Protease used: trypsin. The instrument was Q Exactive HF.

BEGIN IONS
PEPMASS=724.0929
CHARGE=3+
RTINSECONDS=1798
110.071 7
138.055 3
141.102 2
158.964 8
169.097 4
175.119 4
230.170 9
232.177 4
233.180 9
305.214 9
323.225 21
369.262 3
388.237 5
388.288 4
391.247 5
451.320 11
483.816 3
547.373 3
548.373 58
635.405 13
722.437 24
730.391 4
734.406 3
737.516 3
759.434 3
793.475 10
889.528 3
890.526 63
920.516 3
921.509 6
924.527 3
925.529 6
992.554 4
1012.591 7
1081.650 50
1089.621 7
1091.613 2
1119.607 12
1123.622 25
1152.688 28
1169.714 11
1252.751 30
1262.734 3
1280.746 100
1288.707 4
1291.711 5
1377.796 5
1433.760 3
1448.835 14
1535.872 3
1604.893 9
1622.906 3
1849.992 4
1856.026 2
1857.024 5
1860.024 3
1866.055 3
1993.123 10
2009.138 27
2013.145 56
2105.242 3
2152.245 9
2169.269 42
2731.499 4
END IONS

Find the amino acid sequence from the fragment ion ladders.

Precursor (3+) at m/z 724.0929: neutral mass 2169.257 Da.

y-ion series, C-terminus onward, starting at 19.018 (water plus a proton):
y1 451.320: +432.302 = K(+304.21)
y2 548.373: +97.053 = P
y3 635.405: +87.032 = S
y4 722.437: +87.032 = S
y5 793.475: +71.038 = A
y6 890.526: +97.051 = P
y8 1089.621: +199.095 = possibly A + Q
y? 1433.760: +344.139 = an unread stretch
Whole peptide (MH+) minus the last y ion: 736.50 = K(+304.21) with the terminal +304.21

For the b series, read from the N-terminus and start from a proton (1.007):
b1 737.516: +736.509 = K(+304.21) with the terminal +304.21
b? 1081.650: +344.134 = an unread stretch
b? 1152.688: +71.038 = A
b? 1280.746: +128.058 = Q
b? 1377.796: +97.050 = P
b? 1448.835: +71.039 = A
b? 1535.872: +87.037 = S
b? 1622.906: +87.034 = S
Subtract the last b ion from the whole peptide (MH+, less water): 529.35 = possibly K(+304.21) + P

Putting the steps together: (tmtpro)-K(tmtpro)(344.134 Da)AQPASSPK(tmtpro). This is not a full sequence.

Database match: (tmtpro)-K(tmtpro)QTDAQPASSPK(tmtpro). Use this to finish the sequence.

The gap of 344.134 is QTD, calculated 344.133.
Its calculated mass is 2169.258 Da, and the precursor gives 2169.257.

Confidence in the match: 0.99
Explained peaks:
141.10	int. PA-28
169.10	int. PA
305.21	intact tag
369.26	b1^2+
388.24	y5-18^2+
451.32	y1
483.82	b3^2+
548.37	y2
635.41	y3
722.44	y4
737.52	b1
759.43	b9-18^2+
793.48	y5
890.53	y6
1081.65	b4
1089.62	y8
1152.69	b5
1252.75	a6
1262.73	b6-18
1280.75	b6
1377.80	b7
1433.76	y11
1448.84	b8
1535.87	b9
1604.89	b10-18
1622.91	b10